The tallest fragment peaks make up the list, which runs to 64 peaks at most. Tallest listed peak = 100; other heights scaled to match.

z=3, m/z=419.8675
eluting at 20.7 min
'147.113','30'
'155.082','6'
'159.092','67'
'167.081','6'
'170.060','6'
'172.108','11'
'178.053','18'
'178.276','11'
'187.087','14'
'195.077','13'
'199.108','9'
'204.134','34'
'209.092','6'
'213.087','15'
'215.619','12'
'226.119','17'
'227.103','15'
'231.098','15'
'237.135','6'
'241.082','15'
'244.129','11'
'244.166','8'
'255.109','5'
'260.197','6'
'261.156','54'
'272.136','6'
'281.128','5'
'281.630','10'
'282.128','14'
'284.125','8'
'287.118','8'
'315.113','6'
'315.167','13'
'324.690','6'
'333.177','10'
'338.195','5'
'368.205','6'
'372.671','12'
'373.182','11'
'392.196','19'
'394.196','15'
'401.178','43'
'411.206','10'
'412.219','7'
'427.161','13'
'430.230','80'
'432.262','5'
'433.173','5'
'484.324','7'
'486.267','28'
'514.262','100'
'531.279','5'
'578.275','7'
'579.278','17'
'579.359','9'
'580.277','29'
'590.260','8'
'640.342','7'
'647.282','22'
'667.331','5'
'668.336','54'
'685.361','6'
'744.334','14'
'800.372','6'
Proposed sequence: DRELPGC[+57.0215]PEGK (0.99)
Precursor mass error: -1.0 ppm | Intensity explained: 53% | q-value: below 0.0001
Fragment assignments: 147.113 = y1; 155.082 = internal-PG; 199.108 = internal-PE-CO; 204.134 = y2; 209.092 = internal-PE-H2O; 215.619 = y4^2; 227.103 = internal-PE; 255.109 = b2-NH3; 272.136 = b2; 284.125 = internal-PEG; 287.118 = y5-NH3^2; 315.113 = internal-PGC[+57.0215]; 315.167 = y3-H2O; 333.177 = y3; 372.671 = y7^2; 373.182 = a3; 401.178 = b3; 412.219 = y4-H2O; 430.230 = y4; 486.267 = a4; 514.262 = b4; 590.260 = y5; 640.342 = a6; 647.282 = y6; 668.336 = b6; 744.334 = y7

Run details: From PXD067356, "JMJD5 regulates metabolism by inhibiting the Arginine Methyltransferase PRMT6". Organisms in this study: Homo sapiens and Mus musculus. Sample conditions: genotype: JMJD5 catalytically dead mutant. Digestion: trypsin. Acquired on Orbitrap Fusion Lumos with HCD.